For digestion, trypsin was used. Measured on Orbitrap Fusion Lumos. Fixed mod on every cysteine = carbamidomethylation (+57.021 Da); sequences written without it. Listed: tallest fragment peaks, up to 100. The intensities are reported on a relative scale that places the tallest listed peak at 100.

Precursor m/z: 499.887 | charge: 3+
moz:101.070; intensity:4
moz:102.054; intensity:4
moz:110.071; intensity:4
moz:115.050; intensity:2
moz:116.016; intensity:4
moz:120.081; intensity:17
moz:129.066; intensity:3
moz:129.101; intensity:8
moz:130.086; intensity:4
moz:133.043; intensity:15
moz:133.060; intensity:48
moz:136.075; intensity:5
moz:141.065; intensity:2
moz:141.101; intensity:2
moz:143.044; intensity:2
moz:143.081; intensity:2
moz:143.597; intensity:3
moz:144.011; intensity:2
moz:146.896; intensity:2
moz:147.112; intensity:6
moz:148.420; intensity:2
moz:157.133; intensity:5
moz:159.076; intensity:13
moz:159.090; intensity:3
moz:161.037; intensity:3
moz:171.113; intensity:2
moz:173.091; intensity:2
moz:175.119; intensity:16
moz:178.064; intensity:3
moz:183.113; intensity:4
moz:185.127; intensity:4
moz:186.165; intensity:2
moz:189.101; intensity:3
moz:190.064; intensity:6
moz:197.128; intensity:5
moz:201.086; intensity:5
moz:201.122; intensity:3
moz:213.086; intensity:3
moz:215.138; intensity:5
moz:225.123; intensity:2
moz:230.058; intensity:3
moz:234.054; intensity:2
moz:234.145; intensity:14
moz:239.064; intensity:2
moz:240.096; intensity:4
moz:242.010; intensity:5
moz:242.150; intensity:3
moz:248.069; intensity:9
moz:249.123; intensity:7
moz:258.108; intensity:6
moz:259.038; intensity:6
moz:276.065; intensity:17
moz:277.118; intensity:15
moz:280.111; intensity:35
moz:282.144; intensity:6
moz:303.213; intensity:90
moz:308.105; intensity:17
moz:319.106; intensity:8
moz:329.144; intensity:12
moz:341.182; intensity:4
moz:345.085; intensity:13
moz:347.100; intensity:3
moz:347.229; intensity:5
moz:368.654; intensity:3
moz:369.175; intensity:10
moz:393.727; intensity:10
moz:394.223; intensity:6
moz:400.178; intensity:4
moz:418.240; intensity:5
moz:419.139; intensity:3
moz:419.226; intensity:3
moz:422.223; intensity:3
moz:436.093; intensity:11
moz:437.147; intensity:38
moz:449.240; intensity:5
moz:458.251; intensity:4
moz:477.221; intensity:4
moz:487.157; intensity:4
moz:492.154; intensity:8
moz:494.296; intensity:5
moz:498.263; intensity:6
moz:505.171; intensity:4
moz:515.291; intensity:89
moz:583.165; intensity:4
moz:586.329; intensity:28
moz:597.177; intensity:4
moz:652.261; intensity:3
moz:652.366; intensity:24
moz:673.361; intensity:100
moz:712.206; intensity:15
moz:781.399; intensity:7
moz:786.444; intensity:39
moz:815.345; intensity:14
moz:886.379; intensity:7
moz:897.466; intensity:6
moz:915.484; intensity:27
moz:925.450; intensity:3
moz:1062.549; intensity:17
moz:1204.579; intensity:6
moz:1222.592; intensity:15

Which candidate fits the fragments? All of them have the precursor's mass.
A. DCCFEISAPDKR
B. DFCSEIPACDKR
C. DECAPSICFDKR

A, that is, DCCFEISAPDKR.

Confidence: 0.99
Peak annotations: [(175.12, "y1 +R"), (303.21, "y2 +K"), (418.24, "y3 +D"), (515.29, "y4 +P"), (586.33, "y5 +A"), (673.36, "y6 +S"), (786.44, "y7 +I"), (393.73, "y7^2"), (915.48, "y8 +E"), (458.25, "y8^2"), (1062.55, "y9 +F"), (1222.59, "y10 +C"), (276.07, "b2 +DC"), (436.09, "b3 +C"), (583.17, "b4 +F"), (712.21, "b5 +E"), (143.60, "y2-NH3^2"), (498.26, "y4-NH3"), (897.47, "y8-H2O"), (449.24, "y8-H2O^2"), (1204.58, "y10-H2O"), (248.07, "a2"), (141.07, "SA-H2O internal"), (159.08, "SA internal"), (183.11, "IS-H2O internal"), (201.12, "IS internal"), (213.09, "PD internal"), (249.12, "FE-CO internal"), (277.12, "FE internal"), (280.11, "CF-CO internal"), (308.11, "CF internal"), (341.18, "PDK internal"), (419.14, "CFE-H2O internal"), (437.15, "CFE internal"), (597.18, "CCFE internal"), (102.05, "E immonium"), (120.08, "F immonium"), (133.04, "C(cam) immonium")]